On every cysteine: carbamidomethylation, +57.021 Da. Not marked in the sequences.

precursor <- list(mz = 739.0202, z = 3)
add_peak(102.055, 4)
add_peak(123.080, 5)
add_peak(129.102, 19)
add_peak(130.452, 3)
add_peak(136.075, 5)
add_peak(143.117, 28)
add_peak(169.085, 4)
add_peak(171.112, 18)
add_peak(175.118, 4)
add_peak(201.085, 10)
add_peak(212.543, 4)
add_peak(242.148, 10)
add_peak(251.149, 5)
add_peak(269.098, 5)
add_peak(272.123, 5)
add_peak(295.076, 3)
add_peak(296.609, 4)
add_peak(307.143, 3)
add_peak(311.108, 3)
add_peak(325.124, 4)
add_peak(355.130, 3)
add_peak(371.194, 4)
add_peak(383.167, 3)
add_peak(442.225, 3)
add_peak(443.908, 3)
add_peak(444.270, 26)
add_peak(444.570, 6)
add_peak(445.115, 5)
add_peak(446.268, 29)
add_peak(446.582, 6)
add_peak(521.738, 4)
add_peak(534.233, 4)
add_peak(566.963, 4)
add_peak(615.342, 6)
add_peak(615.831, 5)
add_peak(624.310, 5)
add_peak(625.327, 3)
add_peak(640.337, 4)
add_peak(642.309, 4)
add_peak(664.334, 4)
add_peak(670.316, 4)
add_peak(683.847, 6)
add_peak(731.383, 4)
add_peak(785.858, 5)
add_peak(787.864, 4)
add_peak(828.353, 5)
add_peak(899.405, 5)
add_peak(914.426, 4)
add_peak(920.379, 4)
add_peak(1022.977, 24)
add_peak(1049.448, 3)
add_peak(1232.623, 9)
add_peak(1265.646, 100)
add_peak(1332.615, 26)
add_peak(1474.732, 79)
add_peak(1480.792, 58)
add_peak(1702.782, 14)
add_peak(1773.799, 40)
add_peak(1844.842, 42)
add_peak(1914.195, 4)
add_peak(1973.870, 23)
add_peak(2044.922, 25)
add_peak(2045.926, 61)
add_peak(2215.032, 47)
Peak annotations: 664.334 is y6, 1702.782 is y16, 1773.799 is y17 +A, 1844.842 is y18 +A, 1973.870 is y19 +E, 2044.922 is y20 +A, 1022.977 is y20++, 171.112 is b2 +AV, 242.148 is b3 +A, 371.194 is b4 +E, 442.225 is b5 +A, 642.309 is b7 +AE, 129.102 is y1-H2O, 914.426 is y18-NH3++, 624.310 is b7-H2O, 143.117 is a2, 2215.032 is precursor, 272.123 is internal AEA, 102.055 is Imm-E, 136.075 is Imm-Y
Assignment: AVAEAAEASKGAATYCTACGKK
Estimated confidence: strong, 90%
Alternatives: none in contention
Molecular formula: C91H151N27O33S2; Calculated mass: 2214.0409 Da; Backbone bonds with an ion: 7 of 21; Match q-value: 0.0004; Neutral mass: 2214.039 Da

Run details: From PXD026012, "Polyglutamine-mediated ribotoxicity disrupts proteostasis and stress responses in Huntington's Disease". Species listed for the study: Homo sapiens and Mus musculus. The protease here was trypsin. Fragment peaks have been charge-reduced to 1+ wherever their charge could be determined.